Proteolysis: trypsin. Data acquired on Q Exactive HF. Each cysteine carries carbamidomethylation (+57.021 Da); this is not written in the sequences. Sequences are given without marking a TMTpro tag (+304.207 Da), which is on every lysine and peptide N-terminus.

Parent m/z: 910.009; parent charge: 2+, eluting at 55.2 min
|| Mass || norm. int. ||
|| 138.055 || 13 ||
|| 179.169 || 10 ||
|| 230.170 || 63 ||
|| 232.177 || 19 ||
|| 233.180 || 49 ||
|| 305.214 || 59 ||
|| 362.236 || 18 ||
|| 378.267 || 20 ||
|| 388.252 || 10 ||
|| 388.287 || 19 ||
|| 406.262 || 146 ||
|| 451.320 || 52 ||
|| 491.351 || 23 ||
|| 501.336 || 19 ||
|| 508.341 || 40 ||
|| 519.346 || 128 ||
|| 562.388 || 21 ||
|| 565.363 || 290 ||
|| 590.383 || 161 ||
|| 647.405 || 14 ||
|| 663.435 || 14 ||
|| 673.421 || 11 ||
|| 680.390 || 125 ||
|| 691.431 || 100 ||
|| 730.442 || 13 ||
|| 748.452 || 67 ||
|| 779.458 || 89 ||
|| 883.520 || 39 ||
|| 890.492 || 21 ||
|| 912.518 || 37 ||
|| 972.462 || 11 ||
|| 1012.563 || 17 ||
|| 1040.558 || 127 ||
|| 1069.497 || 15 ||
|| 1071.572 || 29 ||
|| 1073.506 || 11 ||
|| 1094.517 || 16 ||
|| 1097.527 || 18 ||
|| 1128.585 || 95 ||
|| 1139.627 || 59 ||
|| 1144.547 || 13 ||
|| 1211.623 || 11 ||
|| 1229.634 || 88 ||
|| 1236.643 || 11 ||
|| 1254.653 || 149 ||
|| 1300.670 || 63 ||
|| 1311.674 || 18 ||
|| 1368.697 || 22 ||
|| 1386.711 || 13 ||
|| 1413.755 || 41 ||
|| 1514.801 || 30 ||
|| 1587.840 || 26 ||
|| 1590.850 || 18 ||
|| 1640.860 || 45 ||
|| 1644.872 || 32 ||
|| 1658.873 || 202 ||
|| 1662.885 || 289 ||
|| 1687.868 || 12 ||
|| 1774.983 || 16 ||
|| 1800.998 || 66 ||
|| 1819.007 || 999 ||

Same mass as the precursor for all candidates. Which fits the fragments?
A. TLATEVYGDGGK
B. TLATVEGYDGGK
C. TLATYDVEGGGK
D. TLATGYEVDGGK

The answer is D. The matched b and y ions number 16 for A, 16 for B, 14 for C and 20 for D.

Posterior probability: 99%
Peak labels: {"305.21": "cleaved tag", "378.27": "a1+", "406.26": "b1+", "451.32": "y1+", "491.35": "a2+", "501.34": "b2-H2O+", "508.34": "y2+", "519.35": "b2+", "562.39": "a3+", "565.36": "y3+", "590.38": "b3+", "663.44": "a4+", "673.42": "b4-H2O+", "680.39": "y4+", "691.43": "b4+", "730.44": "b5-H2O+", "748.45": "b5+", "779.46": "y5+", "890.49": "y6-H2O+", "1012.56": "a7+", "1040.56": "b7+", "1071.57": "y7+", "1128.59": "y8+", "1139.63": "b8+", "1211.62": "y9-H2O+", "1229.63": "y9+", "1236.64": "b9-H2O+", "1254.65": "b9+", "1300.67": "y10+", "1311.67": "b10+", "1368.70": "b11+", "1413.76": "y11+", "1819.01": "precursor+"}